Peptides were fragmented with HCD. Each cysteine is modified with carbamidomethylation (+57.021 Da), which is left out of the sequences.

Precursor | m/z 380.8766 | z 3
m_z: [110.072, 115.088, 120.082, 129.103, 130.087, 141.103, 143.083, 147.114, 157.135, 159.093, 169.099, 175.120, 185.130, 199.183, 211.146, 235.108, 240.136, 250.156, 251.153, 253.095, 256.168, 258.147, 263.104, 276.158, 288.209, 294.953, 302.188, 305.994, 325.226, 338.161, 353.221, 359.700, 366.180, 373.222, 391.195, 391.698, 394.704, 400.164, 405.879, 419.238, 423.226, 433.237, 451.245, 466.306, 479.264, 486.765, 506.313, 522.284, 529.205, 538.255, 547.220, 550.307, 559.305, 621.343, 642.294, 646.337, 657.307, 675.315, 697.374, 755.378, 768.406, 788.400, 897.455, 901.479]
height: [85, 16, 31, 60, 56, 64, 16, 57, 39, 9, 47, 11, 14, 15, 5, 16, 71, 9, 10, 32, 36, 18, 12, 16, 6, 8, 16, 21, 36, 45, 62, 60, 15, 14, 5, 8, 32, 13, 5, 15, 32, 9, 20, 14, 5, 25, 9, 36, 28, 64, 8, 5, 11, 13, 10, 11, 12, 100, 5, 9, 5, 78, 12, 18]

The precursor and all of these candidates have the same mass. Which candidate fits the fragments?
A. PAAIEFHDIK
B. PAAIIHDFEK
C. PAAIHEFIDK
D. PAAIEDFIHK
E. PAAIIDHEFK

B
Looking at matched b and y ions, we get 10 for A, 19 for B, 10 for C, 10 for D and 15 for E.

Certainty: firm
What each peak is: {"110.07": "immonium H", "115.09": "int. AA-CO", "120.08": "immonium F", "129.10": "y1-H2O", "130.09": "y1-NH3", "141.10": "a2", "143.08": "int. AA", "147.11": "y1", "157.14": "int. AI-CO", "169.10": "b2", "185.13": "int. AI", "235.11": "int. DF-CO", "240.14": "b3", "251.15": "int. IH", "253.10": "int. HD", "256.17": "int. AAI", "258.15": "y2-H2O", "263.10": "int. DF", "276.16": "y2", "302.19": "b6^2", "325.23": "a4", "338.16": "y5^2", "353.22": "b4", "359.70": "b7^2", "366.18": "int. IHD", "394.70": "y6^2", "400.16": "int. HDF", "423.23": "y3", "433.24": "b8^2", "451.25": "y7^2", "466.31": "b5", "479.26": "int. IIHD", "486.77": "y8^2", "522.28": "y9^2", "529.21": "int. HDFE", "538.26": "y4", "657.31": "y5-H2O", "675.32": "y5", "788.40": "y6", "901.48": "y7"}